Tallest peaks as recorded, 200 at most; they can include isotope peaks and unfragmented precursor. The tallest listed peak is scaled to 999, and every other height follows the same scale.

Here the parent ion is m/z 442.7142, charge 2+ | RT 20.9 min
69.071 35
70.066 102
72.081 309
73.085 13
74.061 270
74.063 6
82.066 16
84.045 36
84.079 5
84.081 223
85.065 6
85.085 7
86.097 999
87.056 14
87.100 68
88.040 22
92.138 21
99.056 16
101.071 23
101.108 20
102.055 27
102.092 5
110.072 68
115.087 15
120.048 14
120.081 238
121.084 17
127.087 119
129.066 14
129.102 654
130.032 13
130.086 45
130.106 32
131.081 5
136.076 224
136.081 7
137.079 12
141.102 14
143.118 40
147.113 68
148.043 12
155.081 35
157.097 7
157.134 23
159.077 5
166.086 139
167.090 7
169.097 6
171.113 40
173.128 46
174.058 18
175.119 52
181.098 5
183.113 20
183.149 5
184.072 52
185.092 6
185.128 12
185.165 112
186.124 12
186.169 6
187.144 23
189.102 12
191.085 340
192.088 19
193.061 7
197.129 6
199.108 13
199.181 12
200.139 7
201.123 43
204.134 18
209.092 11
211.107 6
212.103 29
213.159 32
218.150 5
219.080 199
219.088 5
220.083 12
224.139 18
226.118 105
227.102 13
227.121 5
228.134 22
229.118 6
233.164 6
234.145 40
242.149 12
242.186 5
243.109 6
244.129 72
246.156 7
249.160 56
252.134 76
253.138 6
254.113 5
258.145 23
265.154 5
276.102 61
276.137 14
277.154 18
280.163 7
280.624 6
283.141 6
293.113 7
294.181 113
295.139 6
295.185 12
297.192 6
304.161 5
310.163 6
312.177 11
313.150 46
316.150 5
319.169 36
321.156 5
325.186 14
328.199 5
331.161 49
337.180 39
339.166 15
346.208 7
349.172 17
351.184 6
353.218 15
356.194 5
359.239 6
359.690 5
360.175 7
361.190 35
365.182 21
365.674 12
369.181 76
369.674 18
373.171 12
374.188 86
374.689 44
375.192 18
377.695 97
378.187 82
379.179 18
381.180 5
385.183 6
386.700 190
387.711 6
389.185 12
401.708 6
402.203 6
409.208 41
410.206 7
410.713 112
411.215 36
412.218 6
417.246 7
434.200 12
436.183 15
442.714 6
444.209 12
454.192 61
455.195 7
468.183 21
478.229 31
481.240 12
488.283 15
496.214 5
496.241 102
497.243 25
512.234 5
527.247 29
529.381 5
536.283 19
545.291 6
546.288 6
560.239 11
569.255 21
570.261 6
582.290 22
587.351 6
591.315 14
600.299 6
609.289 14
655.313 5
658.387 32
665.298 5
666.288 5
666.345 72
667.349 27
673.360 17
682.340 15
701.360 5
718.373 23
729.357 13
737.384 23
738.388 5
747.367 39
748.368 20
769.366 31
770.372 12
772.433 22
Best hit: M[Oxidation]AGISDKF
Certainty: 99%
Competing matches: -
Modifications: oxidation on M1 | Elemental formula: C38H61N9O13S | Theoretical neutral mass: 883.4110 Da | Cleavages seen: 7 of 7 | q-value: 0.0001 | Source protein: Type II secretion system protein E (Cthe_1339, A3DF42) | Residues: 405-412 | Residues whose order the peaks leave open: none
Marked peaks: 166.09: y1, 294.18: y2, 409.21: y3, 496.24: y4, 666.35: y6, 737.38: y7, 219.08: b2, 276.10: b3, 389.19: b4, 360.18: b7^2, 277.15: y2-NH3, 478.23: y4-H2O, 591.32: y5-H2O, 155.08: b2-CH4SO, 212.10: b3-CH4SO, 325.19: b4-CH4SO, 412.22: b5-CH4SO, 527.25: b6-CH4SO, 120.05: a1, 191.09: a2, 361.19: a4, 410.71: parent-CH4SO^2, 434.20: parent-NH3^2, 442.71: parent^2, 242.15: int(AGI), 258.15: int(GIS), 313.15: int(SDK-H2O), 316.15: int(ISD), 331.16: int(SDK), 373.17: int(GISD), 84.08: Imm-K-NH3, 86.10: Imm-L/I, 88.04: Imm-D, 101.11: Imm-K, 120.08: Imm-F, 85.09: Imm-K-NH3 M+1, 87.10: Imm-L/I M+1, 121.08: Imm-F M+1, 167.09: y1 M+1, 192.09: a2 M+1, 220.08: b2 M+1, 295.19: y2 M+1, 411.22: parent-CH4SO^2 M+1, 497.24: y4 M+1, 667.35: y6 M+1, 738.39: y7 M+1

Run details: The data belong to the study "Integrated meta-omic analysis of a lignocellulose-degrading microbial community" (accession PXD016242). Experimental condition: organism: SEM1b microbial consortium (Ruminiclostridium thermocellum, Coprothermobacter proteolyticus, Methanothermobacter thermautotrophicus and others); material: cells from culture; medium: spruce cellulose medium; time: 23 h. The peptides result from digestion with trypsin. MS2 spectra: HCD, acquired on Q Exactive.